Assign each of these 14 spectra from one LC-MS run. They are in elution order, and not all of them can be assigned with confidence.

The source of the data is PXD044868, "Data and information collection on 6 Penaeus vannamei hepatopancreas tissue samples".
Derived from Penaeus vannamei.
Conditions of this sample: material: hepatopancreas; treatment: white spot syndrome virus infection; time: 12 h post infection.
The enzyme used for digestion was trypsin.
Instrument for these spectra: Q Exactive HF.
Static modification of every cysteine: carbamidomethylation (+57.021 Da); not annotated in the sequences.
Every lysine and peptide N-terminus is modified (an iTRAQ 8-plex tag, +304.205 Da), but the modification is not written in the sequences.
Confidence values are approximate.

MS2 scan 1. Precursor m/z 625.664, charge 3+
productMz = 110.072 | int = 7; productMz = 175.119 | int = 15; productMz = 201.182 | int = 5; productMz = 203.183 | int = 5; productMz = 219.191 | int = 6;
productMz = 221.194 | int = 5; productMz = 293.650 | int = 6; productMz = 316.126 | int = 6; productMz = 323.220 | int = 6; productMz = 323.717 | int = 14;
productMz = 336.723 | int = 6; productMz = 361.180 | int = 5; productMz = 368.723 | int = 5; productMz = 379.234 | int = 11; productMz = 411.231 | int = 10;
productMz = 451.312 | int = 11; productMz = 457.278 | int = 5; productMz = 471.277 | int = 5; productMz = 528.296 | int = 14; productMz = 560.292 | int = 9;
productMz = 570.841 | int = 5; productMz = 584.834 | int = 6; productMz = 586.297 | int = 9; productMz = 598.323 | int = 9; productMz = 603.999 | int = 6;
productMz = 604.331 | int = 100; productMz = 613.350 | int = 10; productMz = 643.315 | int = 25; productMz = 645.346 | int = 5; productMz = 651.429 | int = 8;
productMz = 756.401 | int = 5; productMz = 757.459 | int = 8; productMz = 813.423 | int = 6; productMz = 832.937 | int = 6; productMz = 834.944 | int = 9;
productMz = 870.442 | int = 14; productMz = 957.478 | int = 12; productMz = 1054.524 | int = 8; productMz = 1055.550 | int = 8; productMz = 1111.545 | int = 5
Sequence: RGM(+15.99)VGPSGGLGPQGER
Confidence: 99%
Peak identities:
ion	m/z
y1	175.119
y5(2+)	293.650
y3	361.180
b5(2+)	411.231
b9(2+)	560.292
y5	586.297
parent-CH4SO(3+)	604.331
y6	643.315
b11(2+)	645.346
y7	756.401
b5-CH4SO	757.459
y8	813.423
y9	870.442
y10	957.478
y11	1054.524
y12	1111.545

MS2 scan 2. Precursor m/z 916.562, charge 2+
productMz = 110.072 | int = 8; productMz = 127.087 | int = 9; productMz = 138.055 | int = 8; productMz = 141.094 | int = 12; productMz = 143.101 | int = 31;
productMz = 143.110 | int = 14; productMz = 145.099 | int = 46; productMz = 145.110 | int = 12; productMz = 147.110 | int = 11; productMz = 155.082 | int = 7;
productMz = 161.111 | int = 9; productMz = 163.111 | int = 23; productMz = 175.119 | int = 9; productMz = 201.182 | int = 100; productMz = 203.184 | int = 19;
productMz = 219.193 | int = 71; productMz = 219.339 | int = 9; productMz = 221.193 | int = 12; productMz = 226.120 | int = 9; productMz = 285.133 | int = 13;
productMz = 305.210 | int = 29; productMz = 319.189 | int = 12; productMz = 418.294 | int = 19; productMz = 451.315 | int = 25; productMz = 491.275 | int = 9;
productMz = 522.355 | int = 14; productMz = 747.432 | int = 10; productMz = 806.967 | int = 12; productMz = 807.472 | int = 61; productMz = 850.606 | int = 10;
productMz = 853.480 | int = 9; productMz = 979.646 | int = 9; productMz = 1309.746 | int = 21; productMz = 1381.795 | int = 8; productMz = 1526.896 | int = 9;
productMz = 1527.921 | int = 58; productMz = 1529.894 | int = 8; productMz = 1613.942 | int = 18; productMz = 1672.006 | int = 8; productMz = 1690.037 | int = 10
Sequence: LKETTEAK
Confidence: 90%
Peak identities:
ion	m/z
cleaved tag	305.210
b1	418.294
y1	451.315
y2	522.355
b2	850.606
y5	853.480
b3	979.646
b7	1381.795

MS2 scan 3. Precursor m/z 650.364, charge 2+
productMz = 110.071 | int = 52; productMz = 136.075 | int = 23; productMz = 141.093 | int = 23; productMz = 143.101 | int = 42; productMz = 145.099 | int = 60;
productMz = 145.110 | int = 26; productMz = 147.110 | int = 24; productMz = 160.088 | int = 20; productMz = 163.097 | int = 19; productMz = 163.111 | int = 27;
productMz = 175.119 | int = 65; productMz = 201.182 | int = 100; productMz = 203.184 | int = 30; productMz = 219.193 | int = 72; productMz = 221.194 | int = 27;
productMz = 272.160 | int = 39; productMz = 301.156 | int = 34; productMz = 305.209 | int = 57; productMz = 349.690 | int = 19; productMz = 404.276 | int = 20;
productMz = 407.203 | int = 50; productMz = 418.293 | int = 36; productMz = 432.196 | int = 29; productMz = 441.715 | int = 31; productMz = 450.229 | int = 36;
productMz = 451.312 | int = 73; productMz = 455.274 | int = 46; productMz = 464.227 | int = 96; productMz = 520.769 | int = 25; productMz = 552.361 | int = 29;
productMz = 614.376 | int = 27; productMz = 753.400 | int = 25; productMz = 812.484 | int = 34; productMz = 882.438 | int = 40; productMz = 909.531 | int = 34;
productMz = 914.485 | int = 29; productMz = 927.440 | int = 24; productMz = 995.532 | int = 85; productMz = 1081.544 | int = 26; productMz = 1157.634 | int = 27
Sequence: LEAAGEIHR
Confidence: 85%
Peak identities:
ion	m/z
Imm-H	110.071
y1	175.119
b1	418.293
y7	753.400
y8	882.438

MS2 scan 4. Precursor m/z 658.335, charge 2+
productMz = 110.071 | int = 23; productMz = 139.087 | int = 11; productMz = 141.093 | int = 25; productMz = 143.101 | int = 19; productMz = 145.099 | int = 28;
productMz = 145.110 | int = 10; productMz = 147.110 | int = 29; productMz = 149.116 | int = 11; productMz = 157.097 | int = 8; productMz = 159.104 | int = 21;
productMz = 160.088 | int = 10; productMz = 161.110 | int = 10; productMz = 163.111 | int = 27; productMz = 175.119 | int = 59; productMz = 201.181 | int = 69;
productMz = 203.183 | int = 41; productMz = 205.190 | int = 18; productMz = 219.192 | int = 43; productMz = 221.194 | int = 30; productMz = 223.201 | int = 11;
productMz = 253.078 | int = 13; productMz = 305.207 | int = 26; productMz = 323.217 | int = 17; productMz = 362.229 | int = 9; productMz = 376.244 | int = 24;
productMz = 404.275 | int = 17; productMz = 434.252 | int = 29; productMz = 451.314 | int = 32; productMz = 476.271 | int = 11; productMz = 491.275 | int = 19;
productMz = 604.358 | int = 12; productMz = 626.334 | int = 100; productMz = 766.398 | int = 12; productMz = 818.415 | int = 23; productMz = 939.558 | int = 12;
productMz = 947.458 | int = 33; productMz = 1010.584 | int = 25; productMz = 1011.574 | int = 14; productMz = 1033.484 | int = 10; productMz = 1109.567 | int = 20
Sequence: EGFQLM(+15.99)DR
Confidence: 70%
Also possible: EGFQIM(+15.99)DR (20%)
Peak identities for the leading candidate:
ion	m/z
y1	175.119
b1	434.252
b2	491.275
parent-CH4SO(2+)	626.334
b4	766.398
y7-CH4SO	818.415

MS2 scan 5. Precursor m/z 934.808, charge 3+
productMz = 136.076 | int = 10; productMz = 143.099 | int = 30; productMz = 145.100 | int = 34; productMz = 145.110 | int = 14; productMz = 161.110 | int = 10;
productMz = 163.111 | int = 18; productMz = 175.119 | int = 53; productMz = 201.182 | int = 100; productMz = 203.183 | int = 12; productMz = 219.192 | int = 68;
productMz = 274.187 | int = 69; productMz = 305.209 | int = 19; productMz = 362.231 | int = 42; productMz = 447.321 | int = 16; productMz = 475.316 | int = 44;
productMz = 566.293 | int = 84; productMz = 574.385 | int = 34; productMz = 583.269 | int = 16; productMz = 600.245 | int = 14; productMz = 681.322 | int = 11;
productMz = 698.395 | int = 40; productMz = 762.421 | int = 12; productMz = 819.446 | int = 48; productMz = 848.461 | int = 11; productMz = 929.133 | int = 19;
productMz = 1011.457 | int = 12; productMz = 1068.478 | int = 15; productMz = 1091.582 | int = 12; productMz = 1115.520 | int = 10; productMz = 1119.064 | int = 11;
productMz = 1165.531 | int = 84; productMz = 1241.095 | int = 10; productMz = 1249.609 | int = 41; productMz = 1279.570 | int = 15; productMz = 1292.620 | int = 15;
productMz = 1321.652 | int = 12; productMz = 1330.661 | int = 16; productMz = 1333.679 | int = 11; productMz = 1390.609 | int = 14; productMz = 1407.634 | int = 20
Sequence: GLVCNKDQNPGGCLDYEVR
Confidence: 99%
Peak identities:
ion	m/z
Imm-Y	136.076
y1	175.119
y2	274.187
b1	362.231
a2	447.321
b2	475.316
y4	566.293
b3	574.385
y10(2+)	583.269
internal-PGGCLD	600.245
y5	681.322
b7(2+)	698.395
b8(2+)	762.421
b9(2+)	819.446
b5	848.461
parent-NH3(3+)	929.133
y8	1011.457
y9	1068.478
b15(2+)	1119.064
y10	1165.531
y11	1279.570
y12-NH3	1390.609
y12	1407.634

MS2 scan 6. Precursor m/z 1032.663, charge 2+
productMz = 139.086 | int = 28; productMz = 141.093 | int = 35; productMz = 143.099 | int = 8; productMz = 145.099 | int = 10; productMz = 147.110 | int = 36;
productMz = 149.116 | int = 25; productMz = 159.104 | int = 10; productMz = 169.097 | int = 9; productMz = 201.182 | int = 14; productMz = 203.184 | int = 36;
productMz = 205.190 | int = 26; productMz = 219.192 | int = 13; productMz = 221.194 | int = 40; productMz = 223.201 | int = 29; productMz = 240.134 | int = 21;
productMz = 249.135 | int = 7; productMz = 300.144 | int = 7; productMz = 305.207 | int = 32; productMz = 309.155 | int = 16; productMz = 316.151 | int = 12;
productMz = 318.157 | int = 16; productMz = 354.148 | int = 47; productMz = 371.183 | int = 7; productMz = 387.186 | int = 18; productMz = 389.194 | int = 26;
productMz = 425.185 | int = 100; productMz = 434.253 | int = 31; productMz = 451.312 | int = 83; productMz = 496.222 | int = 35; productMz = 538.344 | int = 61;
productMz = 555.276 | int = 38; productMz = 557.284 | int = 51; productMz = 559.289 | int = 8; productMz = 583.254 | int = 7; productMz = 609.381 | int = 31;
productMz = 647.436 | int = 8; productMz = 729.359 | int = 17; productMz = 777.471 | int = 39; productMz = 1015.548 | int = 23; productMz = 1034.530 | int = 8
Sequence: EPVIEIKPVK
Confidence: 55%
Peak identities:
ion	m/z
b1	434.253
y1	451.312
y3	647.436

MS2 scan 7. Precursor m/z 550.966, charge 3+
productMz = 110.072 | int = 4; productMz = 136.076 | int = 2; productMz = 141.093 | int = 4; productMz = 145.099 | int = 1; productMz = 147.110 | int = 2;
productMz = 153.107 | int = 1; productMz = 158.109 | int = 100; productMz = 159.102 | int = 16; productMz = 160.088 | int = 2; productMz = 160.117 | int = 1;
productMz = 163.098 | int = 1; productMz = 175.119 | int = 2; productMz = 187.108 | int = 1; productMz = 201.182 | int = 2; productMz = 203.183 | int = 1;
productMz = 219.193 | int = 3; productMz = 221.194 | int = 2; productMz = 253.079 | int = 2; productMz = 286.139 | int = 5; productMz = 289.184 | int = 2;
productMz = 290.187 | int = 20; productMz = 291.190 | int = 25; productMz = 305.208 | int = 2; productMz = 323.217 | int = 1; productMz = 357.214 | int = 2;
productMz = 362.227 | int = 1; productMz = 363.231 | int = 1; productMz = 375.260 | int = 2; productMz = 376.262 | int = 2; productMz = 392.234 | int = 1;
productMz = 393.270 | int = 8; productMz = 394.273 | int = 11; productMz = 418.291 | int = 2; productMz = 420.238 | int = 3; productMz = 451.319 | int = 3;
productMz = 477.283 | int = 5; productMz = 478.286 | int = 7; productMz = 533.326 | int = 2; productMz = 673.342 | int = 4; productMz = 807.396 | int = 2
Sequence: DLCNVFM(+15.99)K
Confidence: 90%
Peak identities:
ion	m/z
b1	420.238
y1	451.319
b2	533.326
b4	807.396

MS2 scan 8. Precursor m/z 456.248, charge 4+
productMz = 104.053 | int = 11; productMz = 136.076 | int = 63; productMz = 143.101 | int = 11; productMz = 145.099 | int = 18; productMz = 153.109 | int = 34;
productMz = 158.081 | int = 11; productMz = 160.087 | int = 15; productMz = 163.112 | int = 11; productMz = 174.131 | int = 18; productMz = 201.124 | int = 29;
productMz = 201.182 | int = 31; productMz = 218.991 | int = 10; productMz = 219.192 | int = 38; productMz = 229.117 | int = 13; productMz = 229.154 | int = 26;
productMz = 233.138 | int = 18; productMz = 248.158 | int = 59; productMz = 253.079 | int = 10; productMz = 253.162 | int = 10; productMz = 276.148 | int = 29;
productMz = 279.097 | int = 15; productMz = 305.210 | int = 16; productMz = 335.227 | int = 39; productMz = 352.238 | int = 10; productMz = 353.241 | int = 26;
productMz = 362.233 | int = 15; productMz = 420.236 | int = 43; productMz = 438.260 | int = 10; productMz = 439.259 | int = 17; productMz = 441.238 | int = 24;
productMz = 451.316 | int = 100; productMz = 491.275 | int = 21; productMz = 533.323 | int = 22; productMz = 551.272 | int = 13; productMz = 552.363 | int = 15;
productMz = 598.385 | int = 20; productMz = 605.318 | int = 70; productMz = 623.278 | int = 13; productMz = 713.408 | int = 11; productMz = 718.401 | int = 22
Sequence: GENIYDLDFK
Confidence: 99%
Peak identities:
ion	m/z
Imm-Y	136.076
cleaved tag	305.210
b1	362.233
y1	451.316
b2	491.275
y2	598.385
b3	605.318
y3	713.408
b4	718.401

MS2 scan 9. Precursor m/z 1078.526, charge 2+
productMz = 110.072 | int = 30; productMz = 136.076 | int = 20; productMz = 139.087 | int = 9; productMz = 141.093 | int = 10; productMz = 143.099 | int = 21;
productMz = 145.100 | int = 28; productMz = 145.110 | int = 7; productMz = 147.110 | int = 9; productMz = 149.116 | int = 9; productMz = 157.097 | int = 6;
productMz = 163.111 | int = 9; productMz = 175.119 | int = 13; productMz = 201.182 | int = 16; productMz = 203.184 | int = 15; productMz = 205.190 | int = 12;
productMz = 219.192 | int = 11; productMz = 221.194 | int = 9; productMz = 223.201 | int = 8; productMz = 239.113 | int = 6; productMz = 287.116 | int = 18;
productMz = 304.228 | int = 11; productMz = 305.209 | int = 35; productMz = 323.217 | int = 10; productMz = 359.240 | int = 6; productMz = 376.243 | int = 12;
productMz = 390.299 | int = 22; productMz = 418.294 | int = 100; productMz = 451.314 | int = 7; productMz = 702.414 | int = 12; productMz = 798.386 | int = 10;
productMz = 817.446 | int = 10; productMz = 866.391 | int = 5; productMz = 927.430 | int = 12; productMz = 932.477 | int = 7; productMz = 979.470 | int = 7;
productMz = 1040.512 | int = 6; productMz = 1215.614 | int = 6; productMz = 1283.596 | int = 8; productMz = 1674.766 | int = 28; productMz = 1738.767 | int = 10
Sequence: IPCSDLM(+15.99)SDDITEALR
Confidence: 90%
Peak identities:
ion	m/z
y1	175.119
y3	359.240
a1	390.299
b1	418.294
y6	702.414
y7	817.446
y8	932.477
y15-CH4SO	1674.766
y15	1738.767

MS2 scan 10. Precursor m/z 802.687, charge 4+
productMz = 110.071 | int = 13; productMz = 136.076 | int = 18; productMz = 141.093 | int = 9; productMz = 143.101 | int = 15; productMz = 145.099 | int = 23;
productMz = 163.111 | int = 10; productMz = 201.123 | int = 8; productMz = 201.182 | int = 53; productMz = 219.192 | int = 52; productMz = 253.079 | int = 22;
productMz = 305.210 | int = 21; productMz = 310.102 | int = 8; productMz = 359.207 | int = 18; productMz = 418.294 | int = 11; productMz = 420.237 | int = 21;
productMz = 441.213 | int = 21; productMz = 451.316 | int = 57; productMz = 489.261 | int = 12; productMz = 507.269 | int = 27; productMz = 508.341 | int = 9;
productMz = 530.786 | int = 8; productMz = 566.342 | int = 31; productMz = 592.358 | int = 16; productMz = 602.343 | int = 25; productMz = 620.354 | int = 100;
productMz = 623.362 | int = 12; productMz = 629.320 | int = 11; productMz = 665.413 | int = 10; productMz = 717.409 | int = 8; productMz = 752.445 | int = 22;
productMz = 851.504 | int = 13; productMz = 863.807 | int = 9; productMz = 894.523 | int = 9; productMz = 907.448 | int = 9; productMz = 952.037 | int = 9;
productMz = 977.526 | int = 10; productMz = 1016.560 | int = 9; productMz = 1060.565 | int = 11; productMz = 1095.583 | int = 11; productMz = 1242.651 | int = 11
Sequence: DSLPPYTVEDLKFNEVSVDK
Confidence: 90%
Peak identities:
ion	m/z
Imm-Y	136.076
internal-SL	201.123
cleaved tag	305.210
b1	420.237
y1	451.316
b2-H2O	489.261
b2	507.269
y2	566.342
a3	592.358
b3-H2O	602.343
b3	620.354
y3	665.413
b4	717.409
y4	752.445
y5	851.504
b6	977.526
b7-H2O	1060.565

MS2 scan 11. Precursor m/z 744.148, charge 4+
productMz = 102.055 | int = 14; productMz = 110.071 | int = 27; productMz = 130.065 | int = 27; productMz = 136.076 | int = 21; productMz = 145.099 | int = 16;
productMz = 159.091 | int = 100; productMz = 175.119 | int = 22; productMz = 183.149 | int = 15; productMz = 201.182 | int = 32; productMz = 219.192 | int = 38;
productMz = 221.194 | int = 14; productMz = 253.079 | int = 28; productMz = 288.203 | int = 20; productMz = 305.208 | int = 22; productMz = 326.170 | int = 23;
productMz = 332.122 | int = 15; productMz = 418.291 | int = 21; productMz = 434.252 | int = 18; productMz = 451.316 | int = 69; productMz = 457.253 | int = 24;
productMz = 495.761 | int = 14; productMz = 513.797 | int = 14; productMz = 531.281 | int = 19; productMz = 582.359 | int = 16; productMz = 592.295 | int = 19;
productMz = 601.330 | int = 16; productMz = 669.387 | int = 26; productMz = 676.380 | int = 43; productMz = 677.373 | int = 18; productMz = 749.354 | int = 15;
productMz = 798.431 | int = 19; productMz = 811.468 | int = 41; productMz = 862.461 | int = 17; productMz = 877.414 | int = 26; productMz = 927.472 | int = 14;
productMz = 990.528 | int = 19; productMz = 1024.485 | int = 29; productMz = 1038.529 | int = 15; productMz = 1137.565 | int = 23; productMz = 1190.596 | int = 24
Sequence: GYGYGHVPALVSIGSEDGVPIPTDIR
Confidence: 60%
Peak identities:
ion	m/z
Imm-E	102.055
Imm-H	110.071
Imm-Y	136.076
y1	175.119
y2	288.203
y5	601.330
y7	811.468
b7	1038.529

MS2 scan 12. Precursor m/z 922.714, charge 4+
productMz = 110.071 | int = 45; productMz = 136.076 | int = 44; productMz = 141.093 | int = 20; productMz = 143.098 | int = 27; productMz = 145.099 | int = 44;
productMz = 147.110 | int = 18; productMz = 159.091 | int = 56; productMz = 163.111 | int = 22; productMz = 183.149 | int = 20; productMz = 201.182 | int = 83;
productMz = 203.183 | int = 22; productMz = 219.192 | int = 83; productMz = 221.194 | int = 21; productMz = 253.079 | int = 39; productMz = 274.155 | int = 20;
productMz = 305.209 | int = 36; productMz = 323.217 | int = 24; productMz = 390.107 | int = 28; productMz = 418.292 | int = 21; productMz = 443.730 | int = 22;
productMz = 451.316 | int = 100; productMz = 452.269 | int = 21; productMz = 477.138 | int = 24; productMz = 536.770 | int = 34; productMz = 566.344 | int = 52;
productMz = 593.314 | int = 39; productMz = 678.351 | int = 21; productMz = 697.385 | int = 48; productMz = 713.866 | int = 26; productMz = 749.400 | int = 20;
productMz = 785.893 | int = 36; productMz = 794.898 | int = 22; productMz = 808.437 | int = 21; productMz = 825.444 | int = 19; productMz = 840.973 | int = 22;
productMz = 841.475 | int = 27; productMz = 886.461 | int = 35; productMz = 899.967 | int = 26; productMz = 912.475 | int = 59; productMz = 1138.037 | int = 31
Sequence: TEVDHWLSTASGPLSCGGDISSTLSQMDK
Confidence: 90%
Peak identities:
ion	m/z
Imm-H	110.071
Imm-W	159.091
internal-CGGD	390.107
b5(2+)	443.730
y1	451.316
b6(2+)	536.770
y2	566.344
b7(2+)	593.314
b9-H2O(2+)	678.351
y3	697.385
b10-H2O(2+)	713.866
b4	749.400
b12-H2O(2+)	785.893
b12(2+)	794.898
y4	825.444
b5	886.461
b14(2+)	899.967
y5	912.475
b19(2+)	1138.037

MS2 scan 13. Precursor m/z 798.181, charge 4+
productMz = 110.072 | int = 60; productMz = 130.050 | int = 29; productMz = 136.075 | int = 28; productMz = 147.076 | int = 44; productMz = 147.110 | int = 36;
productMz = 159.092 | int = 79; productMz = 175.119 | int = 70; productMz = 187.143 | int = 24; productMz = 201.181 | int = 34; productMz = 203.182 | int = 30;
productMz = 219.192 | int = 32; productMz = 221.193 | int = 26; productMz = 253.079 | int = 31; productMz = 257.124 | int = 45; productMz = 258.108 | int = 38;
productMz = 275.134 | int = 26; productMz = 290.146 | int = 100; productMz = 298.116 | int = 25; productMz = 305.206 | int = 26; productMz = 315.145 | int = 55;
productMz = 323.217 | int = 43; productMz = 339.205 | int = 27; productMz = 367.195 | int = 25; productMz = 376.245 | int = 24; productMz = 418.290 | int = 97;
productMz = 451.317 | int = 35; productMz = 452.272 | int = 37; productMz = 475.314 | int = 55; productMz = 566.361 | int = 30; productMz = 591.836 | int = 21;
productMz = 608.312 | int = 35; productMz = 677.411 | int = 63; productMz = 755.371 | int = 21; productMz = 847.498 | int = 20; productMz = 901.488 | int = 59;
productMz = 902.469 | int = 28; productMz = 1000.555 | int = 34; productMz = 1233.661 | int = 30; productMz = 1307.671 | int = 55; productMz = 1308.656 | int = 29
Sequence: AVPEAEVISVADEAASIPAASETPEK
Confidence: 90%
Peak identities:
ion	m/z
y3(2+)	339.205
b1	376.245
y1	451.317
b2	475.314
y3	677.411
b6	901.488
b7	1000.555
y9	1233.661

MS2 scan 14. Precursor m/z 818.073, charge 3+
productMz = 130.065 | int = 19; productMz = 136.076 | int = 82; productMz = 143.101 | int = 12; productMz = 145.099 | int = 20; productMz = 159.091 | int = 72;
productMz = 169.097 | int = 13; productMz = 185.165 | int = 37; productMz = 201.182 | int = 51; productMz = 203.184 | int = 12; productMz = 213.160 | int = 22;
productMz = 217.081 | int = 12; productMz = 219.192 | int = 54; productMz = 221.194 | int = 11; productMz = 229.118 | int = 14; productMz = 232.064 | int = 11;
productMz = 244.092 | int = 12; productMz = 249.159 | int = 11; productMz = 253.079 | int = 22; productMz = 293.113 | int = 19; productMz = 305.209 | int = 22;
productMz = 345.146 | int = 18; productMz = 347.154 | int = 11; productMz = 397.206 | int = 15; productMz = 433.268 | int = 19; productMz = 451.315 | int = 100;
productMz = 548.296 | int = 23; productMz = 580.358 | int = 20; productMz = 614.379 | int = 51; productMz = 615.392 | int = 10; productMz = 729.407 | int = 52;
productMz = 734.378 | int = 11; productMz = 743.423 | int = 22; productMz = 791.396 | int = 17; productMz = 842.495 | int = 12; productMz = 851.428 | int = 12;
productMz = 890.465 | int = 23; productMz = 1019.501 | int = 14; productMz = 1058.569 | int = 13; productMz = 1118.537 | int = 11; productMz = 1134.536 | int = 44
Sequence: QDWGVEDWLEM(+15.99)YEK
Confidence: 99%
Peak identities:
ion	m/z
Imm-Y	136.076
Imm-W	159.091
internal-VE	229.118
internal-YE	293.113
cleaved tag	305.209
b1	433.268
y1	451.315
b2	548.296
y2	580.358
b3	734.378
y3	743.423
b4	791.396
b5	890.465
b6	1019.501
b7	1134.536